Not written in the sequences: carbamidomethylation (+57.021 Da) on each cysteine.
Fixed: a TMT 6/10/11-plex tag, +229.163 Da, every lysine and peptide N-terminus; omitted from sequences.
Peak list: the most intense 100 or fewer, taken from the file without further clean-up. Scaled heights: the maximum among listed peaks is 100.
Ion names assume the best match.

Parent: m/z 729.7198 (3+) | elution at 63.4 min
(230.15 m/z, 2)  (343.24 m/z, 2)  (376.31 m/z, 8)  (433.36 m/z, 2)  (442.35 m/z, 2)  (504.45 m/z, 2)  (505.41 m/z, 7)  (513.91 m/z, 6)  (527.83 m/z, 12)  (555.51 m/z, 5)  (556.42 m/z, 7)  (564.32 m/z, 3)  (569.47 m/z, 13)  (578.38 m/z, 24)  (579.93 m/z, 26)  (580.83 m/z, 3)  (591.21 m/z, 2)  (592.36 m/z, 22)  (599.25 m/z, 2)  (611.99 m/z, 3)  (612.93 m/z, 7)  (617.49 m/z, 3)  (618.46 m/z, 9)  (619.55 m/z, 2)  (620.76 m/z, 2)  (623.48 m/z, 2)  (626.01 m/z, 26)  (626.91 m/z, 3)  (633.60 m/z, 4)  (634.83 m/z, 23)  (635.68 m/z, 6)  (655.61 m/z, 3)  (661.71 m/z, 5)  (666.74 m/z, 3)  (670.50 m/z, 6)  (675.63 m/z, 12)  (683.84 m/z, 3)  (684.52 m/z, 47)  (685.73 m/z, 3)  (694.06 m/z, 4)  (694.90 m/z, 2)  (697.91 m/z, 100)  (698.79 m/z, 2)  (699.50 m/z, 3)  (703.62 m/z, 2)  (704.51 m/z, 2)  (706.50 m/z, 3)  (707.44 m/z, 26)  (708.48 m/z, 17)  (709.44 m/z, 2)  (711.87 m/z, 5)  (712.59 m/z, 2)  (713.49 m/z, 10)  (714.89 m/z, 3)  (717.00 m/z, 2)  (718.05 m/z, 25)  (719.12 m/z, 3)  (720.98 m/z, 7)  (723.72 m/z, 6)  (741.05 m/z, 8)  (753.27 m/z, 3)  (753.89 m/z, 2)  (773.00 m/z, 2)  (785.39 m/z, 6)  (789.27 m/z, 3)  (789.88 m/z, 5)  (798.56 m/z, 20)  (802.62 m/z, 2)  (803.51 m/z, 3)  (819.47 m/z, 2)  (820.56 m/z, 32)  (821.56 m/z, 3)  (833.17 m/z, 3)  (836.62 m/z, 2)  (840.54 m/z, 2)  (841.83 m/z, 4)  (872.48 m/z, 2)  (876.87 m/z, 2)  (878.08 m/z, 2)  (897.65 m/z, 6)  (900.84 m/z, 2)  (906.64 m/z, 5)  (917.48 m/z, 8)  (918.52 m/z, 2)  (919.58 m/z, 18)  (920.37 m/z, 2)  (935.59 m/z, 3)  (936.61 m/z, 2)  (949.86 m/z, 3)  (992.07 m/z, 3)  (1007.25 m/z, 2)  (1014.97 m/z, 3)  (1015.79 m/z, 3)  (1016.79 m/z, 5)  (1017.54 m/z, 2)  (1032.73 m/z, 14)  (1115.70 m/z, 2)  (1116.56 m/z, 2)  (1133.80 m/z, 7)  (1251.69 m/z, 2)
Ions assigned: y(1) = 376.31, y(2) = 505.41, b(8)++ = 527.83, b(9)-H2O++ = 569.47, b(9)++ = 578.38, y(3) = 592.36, b(10)-H2O++ = 626.01, b(10)++ = 634.83, b(11)-H2O++ = 675.63, b(11)++ = 684.52, y(4) = 707.44, b(12)++ = 741.05, b(13)++ = 798.56, y(5) = 820.56, y(5) iso1 = 821.56, y(14)++ = 872.48, b(15)++ = 906.64, b(7) = 917.48, b(7) iso1 = 918.52, y(6) = 919.58, y(7) = 1032.73, y(8) = 1133.80
Ranking:
- DVACGANHTLVLDSQ[+0.9840]K, 99%
Mods: deamidation on Q15 | Molecular formula: C87[13C]8H157N23[15N]2O31S | Monoisotopic mass: 2186.1407 Da | Precursor error: -1.4 ppm | Neutral mass: 2186.138 Da

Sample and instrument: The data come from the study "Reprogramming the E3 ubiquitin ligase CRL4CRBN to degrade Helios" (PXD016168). In terms of species, the sample is from Homo sapiens. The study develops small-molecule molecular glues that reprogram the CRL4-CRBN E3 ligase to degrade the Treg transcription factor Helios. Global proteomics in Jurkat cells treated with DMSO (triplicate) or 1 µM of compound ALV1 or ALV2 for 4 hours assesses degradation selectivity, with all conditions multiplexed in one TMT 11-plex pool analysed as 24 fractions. Conditions of this sample: run type: fraction series; strain: Jurkat; material: cells; health: T-cell acute lymphoblastic leukemia cell line; time: 4 hours; tmt channels: vehicle (DMSO) x3, ALV1 1 µM, ALV2 1 µM; fraction: 16. Peptides were produced with trypsin as the protease. Fragmentation by CID; spectra measured on Orbitrap Fusion Lumos. Expect fragment mass errors of up to 0.5 m/z.